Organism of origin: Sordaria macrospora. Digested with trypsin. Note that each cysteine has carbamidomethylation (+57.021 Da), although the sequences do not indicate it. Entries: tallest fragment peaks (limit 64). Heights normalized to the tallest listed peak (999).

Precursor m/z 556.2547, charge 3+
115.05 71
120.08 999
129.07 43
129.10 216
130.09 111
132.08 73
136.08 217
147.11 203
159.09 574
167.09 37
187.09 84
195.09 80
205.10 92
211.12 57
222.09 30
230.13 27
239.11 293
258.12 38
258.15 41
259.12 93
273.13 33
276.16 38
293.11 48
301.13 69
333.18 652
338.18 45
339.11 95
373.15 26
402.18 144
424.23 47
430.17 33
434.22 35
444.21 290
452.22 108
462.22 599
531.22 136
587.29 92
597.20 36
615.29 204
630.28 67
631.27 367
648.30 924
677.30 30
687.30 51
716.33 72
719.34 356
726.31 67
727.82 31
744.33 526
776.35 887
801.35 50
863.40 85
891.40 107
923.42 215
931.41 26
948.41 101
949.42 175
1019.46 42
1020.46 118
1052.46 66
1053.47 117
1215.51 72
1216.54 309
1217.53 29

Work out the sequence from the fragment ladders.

From precursor m/z 556.2547 and charge 3+, the neutral mass comes to 1665.742 Da.

y series, C-terminal residue first, counted from water plus a proton (19.018):
y1 147.11: +128.09 = K
y2 276.16: +129.05 = E
y3 333.18: +57.02 = G
y4 462.22: +129.04 = E
y5 648.30: +186.08 = W
y6 719.34: +71.04 = A
y7 776.35: +57.01 = G
y8 923.42: +147.07 = F
y9 1052.46: +129.04 = E
Last y -> MH+ (whole peptide): 614.29 = a gap, not read here

Reading the b ions from the N-terminus, with a proton (1.007) as the start:
b 452.22: +451.21 = a gap, not read here
b 615.29: +163.07 = Y
b 744.33: +129.04 = E
b 891.40: +147.07 = F
b 1019.46: +128.06 = a gap that may be Q, or A + G (this step gives no order)

What the steps support is [451.21 Da]YEFGAWEGEK; they leave the rest open.

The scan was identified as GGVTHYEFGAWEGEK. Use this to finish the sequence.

- GGVTH: calculated 451.218, observed 451.21
Whole peptide: calculated 1665.742 Da, measured 1665.742.

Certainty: almost certain
Fragment matches: 120.08: Imm-F | 648.30: y5 | 776.35: y7 | 333.18: y3 | 462.22: y4 | 159.09: Imm-W | 744.33: b7 | 631.27: y5-NH3 | 719.34: y6 | 239.11: int(TH) | 444.21: y4-H2O | 136.08: Imm-Y | 129.10: y1-H2O | 923.42: y8 | 615.29: b6 | 147.11: y1 | 402.18: int(THY) | 531.22: int(THYE) | 130.09: y1-NH3 | 452.22: b5 | 891.40: b8 | 205.10: int(FG) | 587.29: a6 | 863.40: a8 | 301.13: int(HY) | 630.28: y5-H2O | 726.31: b7-H2O | 1052.46: y9 | 211.12: int(TH-CO) | 687.30: b13-H2O++ | 293.11: int(YE) | 424.23: a5 | 338.18: int(VTH) | 129.07: int(GA) | 1019.46: b10 | 258.15: y2-H2O | 276.16: y2 | 258.12: int(AW) | 167.09: y3++ | 434.22: b5-H2O | 273.13: int(HY-CO) | 430.17: int(HYE) | 230.13: int(AW-CO) | 373.15: int(WEG)